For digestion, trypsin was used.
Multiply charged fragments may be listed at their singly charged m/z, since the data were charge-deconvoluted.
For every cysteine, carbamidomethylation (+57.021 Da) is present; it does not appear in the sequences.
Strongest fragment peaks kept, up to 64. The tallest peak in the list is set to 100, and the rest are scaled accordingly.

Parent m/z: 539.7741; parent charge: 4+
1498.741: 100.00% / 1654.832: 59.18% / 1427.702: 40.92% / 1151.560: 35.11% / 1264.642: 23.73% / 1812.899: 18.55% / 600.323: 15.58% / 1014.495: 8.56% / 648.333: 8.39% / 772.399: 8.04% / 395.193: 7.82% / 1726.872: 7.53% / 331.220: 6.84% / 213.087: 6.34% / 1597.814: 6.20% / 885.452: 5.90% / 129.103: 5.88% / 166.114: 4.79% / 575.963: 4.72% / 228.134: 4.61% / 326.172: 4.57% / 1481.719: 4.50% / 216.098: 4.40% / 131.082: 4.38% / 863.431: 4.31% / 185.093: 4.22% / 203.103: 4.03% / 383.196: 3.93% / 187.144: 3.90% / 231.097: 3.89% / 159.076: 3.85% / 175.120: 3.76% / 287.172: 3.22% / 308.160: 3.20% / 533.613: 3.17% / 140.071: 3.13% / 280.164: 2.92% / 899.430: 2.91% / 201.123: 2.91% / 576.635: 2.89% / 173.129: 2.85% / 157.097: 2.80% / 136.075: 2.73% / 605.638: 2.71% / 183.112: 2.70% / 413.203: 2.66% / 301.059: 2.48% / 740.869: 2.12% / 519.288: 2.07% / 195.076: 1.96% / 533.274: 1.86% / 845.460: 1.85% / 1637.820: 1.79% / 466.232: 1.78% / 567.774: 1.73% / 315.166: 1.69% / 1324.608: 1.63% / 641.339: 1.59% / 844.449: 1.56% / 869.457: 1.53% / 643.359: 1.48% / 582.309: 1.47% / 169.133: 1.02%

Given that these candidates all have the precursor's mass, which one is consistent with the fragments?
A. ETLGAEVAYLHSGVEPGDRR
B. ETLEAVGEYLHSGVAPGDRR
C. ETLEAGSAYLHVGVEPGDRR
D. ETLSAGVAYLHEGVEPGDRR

Best fit: D
Matches among the b and y ions: 8 for A, 6 for B, 8 for C and 17 for D.

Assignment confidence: firm, 99%
Peak annotations:
175.12,y1
331.22,y2
166.11,y2++
600.32,y5
885.45,y8
1014.50,y9
1151.56,y10
1264.64,y11
1498.74,y13
1597.81,y14
533.27,y14+++
1654.83,y15
863.43,y16++
575.96,y16+++
1812.90,y17
231.10,b2
1427.70,b14
582.31,y5-H2O
567.77,y10-NH3++
1481.72,y13-NH3
740.87,y13-H2O++
1637.82,y15-NH3
213.09,b2-H2O
326.17,b3-H2O
413.20,b4-H2O
203.10,a2
129.10,int. GV-CO
131.08,int. SA-CO
157.10,int. GV
159.08,int. SA
173.13,int. LS-CO
183.11,int. LS-H2O
201.12,int. LS
216.10,int. SAG
228.13,int. AGV
315.17,int. SAGV
383.20,int. GVEP
136.08,immonium Y